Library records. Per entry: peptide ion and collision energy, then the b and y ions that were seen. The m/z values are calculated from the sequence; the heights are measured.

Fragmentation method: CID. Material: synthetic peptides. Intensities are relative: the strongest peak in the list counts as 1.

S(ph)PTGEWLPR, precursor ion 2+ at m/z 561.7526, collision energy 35
```text
- 175.119/0.05 (y1)
- 265.058/0.13 (b2)
- 272.172/0.76 (y2)
- 286.171/0.02 (y4^2+)
- 366.106/0.05 (b3)
- 385.256/0.34 (y3)
- 423.128/0.03 (b4)
- 429.727/0.13 (y7^2+)
- 478.253/0.02 (y8^2+)
- 552.170/1.00 (b5)
- 571.335/0.37 (y4)
- 700.378/0.09 (y5)
- 738.249/0.10 (b6)
- 757.399/0.25 (y6)
- 851.333/0.32 (b7)
- 858.447/0.10 (y7)
- 948.386/0.01 (b8)
```

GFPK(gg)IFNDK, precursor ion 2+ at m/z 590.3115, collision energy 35
```text
- 376.183/0.02 (y3)
- 488.267/1.00 (y7^2+)
- 523.251/0.03 (y4)
- 544.288/0.01 (b4)
- 636.335/0.03 (y5)
- 657.372/0.02 (b5)
- 804.440/0.01 (b6)
- 975.526/0.05 (y7)
```

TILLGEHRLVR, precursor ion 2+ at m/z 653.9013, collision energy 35
```text
- 215.139/0.30 (b2)
- 274.187/0.08 (y2)
- 328.223/0.38 (b3)
- 340.719/0.91 (y5^2+)
- 382.719/0.05 (b7^2+)
- 387.271/0.26 (y3)
- 405.241/0.02 (y6^2+)
- 433.751/0.14 (y7^2+)
- 441.307/0.08 (b4)
- 460.769/0.18 (b8^2+)
- 490.293/0.24 (y8^2+)
- 498.329/0.04 (b5)
- 517.311/0.27 (b9^2+)
- 543.373/0.08 (y4)
- 546.835/0.51 (y9^2+)
- 566.846/0.18 (b10^2+)
- 603.378/0.14 (y10^2+)
- 627.371/0.19 (b6)
- 680.431/0.76 (y5)
- 764.430/0.05 (b7)
- 809.474/0.06 (y6)
- 866.495/0.21 (y7)
- 920.531/0.27 (b8)
- 979.580/0.11 (y8)
- 1033.615/0.19 (b9)
- 1092.664/0.06 (y9)
- 1132.684/1.00 (b10)
```

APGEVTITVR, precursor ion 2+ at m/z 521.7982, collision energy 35
```text
- 169.097/0.04 (b2)
- 175.119/0.02 (y1)
- 226.119/0.02 (b3)
- 274.187/0.02 (y2)
- 355.161/0.17 (b4)
- 375.235/0.13 (y3)
- 454.230/0.15 (b5)
- 486.280/1.00 (y9^2+)
- 488.319/0.15 (y4)
- 555.277/0.06 (b6)
- 589.367/0.45 (y5)
- 668.361/0.05 (b7)
- 688.435/0.39 (y6)
- 817.478/0.05 (y7)
- 868.477/0.01 (b9)
- 874.499/0.35 (y8)
```

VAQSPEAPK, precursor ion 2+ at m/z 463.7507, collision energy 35
```text
- 147.113/0.04 (y1)
- 171.113/0.26 (b2)
- 244.166/0.31 (y2)
- 271.153/0.09 (y5^2+)
- 299.171/0.28 (b3)
- 315.203/0.15 (y3)
- 378.698/0.91 (y7^2+)
- 386.203/0.23 (b4)
- 414.217/0.18 (y8^2+)
- 444.245/0.10 (y4)
- 483.256/0.03 (b5)
- 541.298/0.50 (y5)
- 612.299/0.08 (b6)
- 628.330/1.00 (y6)
- 683.336/0.22 (b7)
- 756.389/0.59 (y7)
- 780.389/0.05 (b8)
- 827.426/0.11 (y8)
```

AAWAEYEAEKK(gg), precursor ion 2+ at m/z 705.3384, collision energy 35
```text
- 261.156/0.27 (y1)
- 329.161/0.25 (b3)
- 389.251/0.37 (y2)
- 400.198/0.24 (b4)
- 441.222/0.02 (y6^2+)
- 505.743/0.04 (y7^2+)
- 518.293/0.28 (y3)
- 529.241/0.25 (b5)
- 541.262/0.04 (y8^2+)
- 575.264/0.01 (b10^2+)
- 589.330/0.56 (y4)
- 634.301/1.00 (y9^2+)
- 669.820/0.07 (y10^2+)
- 692.304/0.21 (b6)
- 718.373/0.40 (y5)
- 821.346/0.24 (b7)
- 881.436/0.96 (y6)
- 892.384/0.17 (b8)
- 1010.479/0.59 (y7)
- 1021.426/0.31 (b9)
- 1081.516/0.46 (y8)
- 1149.521/0.09 (b10)
- 1267.595/0.02 (y9)
```

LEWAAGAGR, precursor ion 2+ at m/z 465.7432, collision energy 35
```text
- 216.122/0.03 (y5^2+)
- 232.140/0.05 (y2)
- 243.134/0.43 (b2)
- 303.178/0.05 (y3)
- 344.680/0.25 (y7^2+)
- 360.199/0.41 (y4)
- 409.201/0.02 (y8^2+)
- 429.213/0.14 (b3)
- 431.236/0.29 (y5)
- 500.250/0.17 (b4)
- 502.273/0.22 (y6)
- 571.287/0.25 (b5)
- 628.309/0.04 (b6)
- 688.353/1.00 (y7)
- 699.346/0.05 (b7)
- 817.395/0.02 (y8)
```

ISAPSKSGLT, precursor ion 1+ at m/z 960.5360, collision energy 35
```text
- 456.245/0.02 (b5)
- 505.298/0.07 (y5)
- 584.340/0.09 (b6)
- 592.330/0.03 (y6)
- 671.372/0.23 (b7)
- 689.383/0.65 (y7)
- 728.394/0.13 (b8)
- 760.420/0.27 (y8)
- 841.478/1.00 (b9)
- 847.452/0.05 (y9)
```

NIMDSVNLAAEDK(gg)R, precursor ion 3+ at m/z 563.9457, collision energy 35
```text
- 228.134/0.05 (b2)
- 359.175/0.01 (b3)
- 417.257/0.02 (y2)
- 515.767/0.01 (y8^2+)
- 608.818/0.02 (y10^2+)
- 661.326/0.01 (y4)
- 666.331/0.06 (y11^2+)
- 732.363/1.00 (y5)
- 788.393/0.05 (y13^2+)
- 803.401/0.01 (y6)
```

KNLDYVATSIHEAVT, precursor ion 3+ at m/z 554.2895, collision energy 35
```text
- 514.275/0.05 (y10^2+)
- 621.828/0.01 (b11^2+)
- 721.867/0.11 (b13^2+)
- 733.388/0.01 (b6)
- 771.402/1.00 (b14^2+)
```

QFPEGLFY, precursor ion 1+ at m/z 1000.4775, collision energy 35
```text
- 499.255/0.02 (y4)
- 502.230/0.01 (b4)
- 559.251/0.02 (b5)
- 672.335/0.23 (b6)
- 725.350/1.00 (y6)
- 819.404/0.30 (b7)
- 872.419/0.02 (y7)
```

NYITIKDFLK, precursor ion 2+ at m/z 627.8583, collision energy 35
```text
- 260.197/0.13 (y2)
- 278.114/0.11 (b2)
- 325.697/0.01 (y5^2+)
- 367.216/0.05 (b6^2+)
- 382.239/0.07 (y6^2+)
- 407.265/0.43 (y3)
- 424.729/0.01 (b7^2+)
- 432.763/0.08 (y7^2+)
- 489.305/0.01 (y8^2+)
- 492.245/0.06 (b4)
- 498.263/0.07 (b8^2+)
- 522.292/0.87 (y4)
- 554.805/0.09 (b9^2+)
- 570.837/1.00 (y9^2+)
- 605.329/0.24 (b5)
- 650.387/0.03 (y5)
- 733.424/0.44 (b6)
- 763.471/0.03 (y6)
- 848.451/0.28 (b7)
- 864.519/0.03 (y7)
- 977.603/0.04 (y8)
- 995.520/0.21 (b8)
- 1108.604/0.80 (b9)
```

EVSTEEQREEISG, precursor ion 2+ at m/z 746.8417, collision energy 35
```text
- 276.155/0.03 (y3)
- 316.150/0.04 (b3)
- 417.198/0.02 (b4)
- 534.241/0.03 (y5)
- 538.746/0.01 (y9^2+)
- 544.746/0.02 (b9^2+)
- 546.241/0.03 (b5)
- 589.270/0.01 (y10^2+)
- 609.268/0.48 (b10^2+)
- 632.786/0.09 (y11^2+)
- 665.810/1.00 (b11^2+)
- 675.283/0.02 (b6)
- 682.320/0.04 (y12^2+)
- 690.342/0.08 (y6)
- 709.326/0.57 (b12^2+)
- 803.342/0.02 (b7)
- 818.400/0.04 (y7)
- 947.443/0.09 (y8)
- 959.443/0.05 (b8)
- 1076.485/0.02 (y9)
- 1088.485/0.05 (b9)
- 1177.533/0.03 (y10)
- 1217.528/0.23 (b10)
- 1264.565/0.04 (y11)
- 1330.612/0.08 (b11)
```

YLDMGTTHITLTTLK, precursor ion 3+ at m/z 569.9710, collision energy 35
```text
- 277.155/0.13 (b2)
- 392.182/0.05 (b3)
- 463.787/0.01 (y8^2+)
- 514.311/0.01 (y9^2+)
- 593.346/0.10 (y11^2+)
- 658.866/0.18 (y12^2+)
- 676.424/0.03 (y6)
- 716.379/1.00 (y13^2+)
- 772.921/0.16 (y14^2+)
- 789.508/0.01 (y7)
```